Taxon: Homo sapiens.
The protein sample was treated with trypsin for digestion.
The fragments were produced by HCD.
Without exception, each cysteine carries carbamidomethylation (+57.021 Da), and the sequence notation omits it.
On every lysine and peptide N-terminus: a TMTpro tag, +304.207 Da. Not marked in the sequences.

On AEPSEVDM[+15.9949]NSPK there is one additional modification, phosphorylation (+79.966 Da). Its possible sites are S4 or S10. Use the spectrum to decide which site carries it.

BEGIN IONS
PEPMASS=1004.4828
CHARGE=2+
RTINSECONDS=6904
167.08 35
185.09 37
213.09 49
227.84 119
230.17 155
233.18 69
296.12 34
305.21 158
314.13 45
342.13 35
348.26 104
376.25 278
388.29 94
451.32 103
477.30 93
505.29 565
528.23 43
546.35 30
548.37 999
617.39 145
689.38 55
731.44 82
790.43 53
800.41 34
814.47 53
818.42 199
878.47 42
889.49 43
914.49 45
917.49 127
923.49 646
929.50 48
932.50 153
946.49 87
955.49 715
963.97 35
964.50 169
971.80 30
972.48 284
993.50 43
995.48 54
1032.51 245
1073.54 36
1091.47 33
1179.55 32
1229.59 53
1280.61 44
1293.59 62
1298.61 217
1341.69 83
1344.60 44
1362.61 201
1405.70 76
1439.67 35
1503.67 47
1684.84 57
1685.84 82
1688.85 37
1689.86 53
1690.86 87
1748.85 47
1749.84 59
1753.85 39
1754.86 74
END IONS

The modified site is S10, giving AEPSEVDM[+15.9949]NS[+79.9663]PK. The evidence from b5 at 818.42, b6 at 917.49 and b7 at 1032.51 fits S10 and not S4.

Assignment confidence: firm
Identified fragments: 548.37 is y2, 955.49 is precursor-H3PO4^2, 505.29 is b2, 972.48 is precursor-CH4SO^2, 376.25 is b1, 1032.51 is b7, 1362.61 is b10-H3PO4, 818.42 is b5, 305.21 is cleaved tag, 617.39 is y3-H3PO4, 917.49 is b6, 348.26 is a1, 451.32 is y1, 477.30 is a2, 731.44 is y4-H3PO4, 1405.70 is y10-H3PO4, 1293.59 is b9, 689.38 is b4, 995.48 is precursor-H2O^2, 790.43 is a5, 1229.59 is b9-CH4SO, 1503.67 is y10, 314.13 is EPS internal, 528.23 is PSEVD internal, 993.50 is y6-H3PO4, 889.49 is a6, 878.47 is y5-H3PO4, 185.09 is PS internal, 167.08 is PS-H2O internal, 1439.67 is y10-CH4SO, 296.12 is EPS-H2O internal, 800.41 is b5-H2O, 1091.47 is y6, 1179.55 is b8